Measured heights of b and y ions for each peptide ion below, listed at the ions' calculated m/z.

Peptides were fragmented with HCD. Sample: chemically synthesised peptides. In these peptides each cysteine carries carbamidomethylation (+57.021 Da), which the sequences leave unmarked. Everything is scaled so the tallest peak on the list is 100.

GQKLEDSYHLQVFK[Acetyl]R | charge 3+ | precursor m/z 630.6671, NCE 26
	175.119 <2> = y1
	186.087 <13> = b2
	314.182 <4> = b3
	345.224 <2> = y2
	416.756 <3> = y6(2+)
	427.266 <10> = b4
	485.285 <13> = y7(2+)
	492.293 <8> = y3
	529.749 <17> = b9(2+)
	556.309 <3> = b5
	566.817 <1> = y8(2+)
	586.291 <12> = b10(2+)
	591.361 <10> = y4
	610.333 <19> = y9(2+)
	650.320 <7> = b11(2+)
	667.846 <16> = y10(2+)
	671.336 <7> = b6
	699.854 <4> = b12(2+)
	719.420 <25> = y5
	732.367 <48> = y11(2+)
	788.910 <100> = y12(2+)
	832.504 <17> = y6
	852.957 <55> = y13(2+)
	858.441 <3> = b14(2+)
	921.431 <4> = b8
	969.563 <5> = y7
	1058.490 <2> = b9

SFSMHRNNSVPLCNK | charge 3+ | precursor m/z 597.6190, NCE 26
	147.113 <6> = y1
	235.108 <17> = b2
	261.156 <7> = y2
	316.165 <19> = y5(2+)
	322.140 <9> = b3
	421.186 <6> = y3
	430.695 <2> = b7(2+)
	487.717 <13> = b8(2+)
	531.233 <39> = b9(2+)
	534.270 <2> = y4
	580.767 <40> = b10(2+)
	590.239 <1> = b5
	601.309 <14> = y10(2+)
	629.293 <4> = b11(2+)
	631.323 <100> = y5
	669.838 <28> = y11(2+)
	685.835 <6> = b12(2+)
	730.392 <8> = y6
	735.359 <18> = y12(2+)
	765.851 <6> = b13(2+)
	778.875 <79> = y13(2+)
	817.424 <4> = y7
	822.872 <4> = b14(2+)
	852.409 <1> = y14(2+)
	1160.527 <9> = b10

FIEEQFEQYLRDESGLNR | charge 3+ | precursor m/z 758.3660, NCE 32
	175.119 <7> = y1
	261.160 <20> = b2
	390.202 <5> = b3
	459.267 <2> = y4
	473.739 <4> = y8(2+)
	519.245 <2> = b4
	530.281 <3> = y9(2+)
	546.299 <9> = y5
	611.812 <7> = y10(2+)
	675.342 <9> = y6
	675.842 <15> = y11(2+)
	740.363 <17> = y12(2+)
	790.369 <4> = y7
	813.897 <33> = y13(2+)
	877.926 <27> = y14(2+)
	942.448 <39> = y15(2+)
	1006.969 <100> = y16(2+)
	1063.511 <9> = y17(2+)

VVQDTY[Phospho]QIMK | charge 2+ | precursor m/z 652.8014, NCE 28
	147.113 <32> = y1
	199.144 <40> = b2
	278.153 <25> = y2
	327.203 <6> = b3
	391.237 <7> = y3
	432.190 <9> = y6(2+)
	519.296 <6> = y4
	553.733 <15> = y8(2+)
	603.267 <8> = y9(2+)
	762.326 <17> = y5
	863.373 <32> = y6
	978.400 <100> = y7
	1106.459 <22> = y8

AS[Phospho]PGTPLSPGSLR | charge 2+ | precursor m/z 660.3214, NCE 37
	175.119 <7> = y1
	288.203 <1> = y2
	413.743 <6> = y8(2+)
	464.267 <1> = y9(2+)
	529.309 <20> = y5
	616.341 <20> = y6
	729.425 <10> = y7
	826.478 <100> = y8
	927.526 <6> = y9
	984.547 <15> = y10
	1081.600 <2> = y11

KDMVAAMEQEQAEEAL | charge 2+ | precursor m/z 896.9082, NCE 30
	132.102 <57> = y1
	203.139 <48> = y2
	244.129 <36> = b2
	332.182 <17> = y3
	375.170 <22> = b3
	461.224 <7> = y4
	474.238 <81> = b4
	502.731 <7> = b9(2+)
	545.275 <66> = b5
	567.252 <15> = b10(2+)
	616.312 <100> = b6
	631.281 <31> = b11(2+)
	666.800 <47> = b12(2+)
	731.321 <16> = b13(2+)
	747.353 <92> = b7
	795.842 <20> = b14(2+)
	876.395 <46> = b8
	1004.454 <39> = b9
	1133.497 <33> = b10
	1261.555 <33> = b11
	1332.592 <31> = b12
	1461.635 <13> = b13

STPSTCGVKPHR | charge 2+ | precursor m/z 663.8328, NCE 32
	175.119 <8> = y1
	189.087 <6> = b2
	409.231 <17> = y3
	427.227 <2> = y7(2+)
	477.751 <5> = y8(2+)
	521.267 <7> = y9(2+)
	537.326 <6> = y4
	569.793 <100> = y10(2+)
	620.317 <6> = y11(2+)
	693.415 <7> = y6
	853.446 <8> = y7
	954.494 <7> = y8
	1041.526 <7> = y9
	1138.579 <17> = y10
	1152.547 <2> = b11